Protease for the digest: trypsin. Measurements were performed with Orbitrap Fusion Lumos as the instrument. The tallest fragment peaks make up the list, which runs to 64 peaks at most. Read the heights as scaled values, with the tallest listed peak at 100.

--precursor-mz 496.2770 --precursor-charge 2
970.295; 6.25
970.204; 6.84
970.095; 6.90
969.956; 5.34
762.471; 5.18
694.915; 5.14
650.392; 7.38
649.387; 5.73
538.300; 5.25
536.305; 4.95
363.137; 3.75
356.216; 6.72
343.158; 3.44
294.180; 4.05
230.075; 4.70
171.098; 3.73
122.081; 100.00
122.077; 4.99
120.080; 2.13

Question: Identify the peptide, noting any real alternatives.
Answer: NDIIEIFK 0.99

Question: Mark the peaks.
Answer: 120.080 -> imm(F); 230.075 -> b2; 294.180 -> y2; 343.158 -> b3; 536.305 -> y4; 649.387 -> y5; 762.471 -> y6

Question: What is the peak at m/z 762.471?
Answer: The peak at m/z 762.471 comes from y6, that is, the last 6 residues (IIEIFK), charge 1+.

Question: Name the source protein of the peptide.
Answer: 1,3-propanediol dehydrogenase (SS50377_15548, V6LJI9), residues 349 to 356.

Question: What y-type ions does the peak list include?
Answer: y2, y4, y5 and y6.

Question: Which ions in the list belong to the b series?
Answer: b2 and b3.